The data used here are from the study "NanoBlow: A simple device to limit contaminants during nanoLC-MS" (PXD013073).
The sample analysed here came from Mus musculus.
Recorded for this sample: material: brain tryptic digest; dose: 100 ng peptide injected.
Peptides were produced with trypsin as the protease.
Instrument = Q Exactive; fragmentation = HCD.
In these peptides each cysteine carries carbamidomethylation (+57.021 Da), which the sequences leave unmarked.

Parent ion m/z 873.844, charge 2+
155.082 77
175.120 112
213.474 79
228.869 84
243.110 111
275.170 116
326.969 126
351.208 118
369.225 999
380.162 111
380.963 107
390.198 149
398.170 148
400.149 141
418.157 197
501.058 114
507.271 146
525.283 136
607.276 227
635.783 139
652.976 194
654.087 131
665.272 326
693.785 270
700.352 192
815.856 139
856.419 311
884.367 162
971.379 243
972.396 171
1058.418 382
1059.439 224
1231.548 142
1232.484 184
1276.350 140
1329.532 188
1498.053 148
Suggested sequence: ASDSGPSSSSSSSSS(ph)PPR 80%; else ASDSGPSSSSSSSS(ph)SPPR 5%
Species: Mus musculus | Neutral mass: 1745.673 Da
Explained peaks (first sequence): y3 = 369.225, y10 = 1058.418, y13²⁺ = 665.272, y14²⁺ = 693.785, y9 = 971.379, b5 = 418.157, y13 = 1329.532, y12 = 1232.484, y8 = 884.367, y13-H3PO4 = 1231.548, b5-H2O = 400.149, y5-H3PO4 = 525.283, y1 = 175.120, internal-GP = 155.082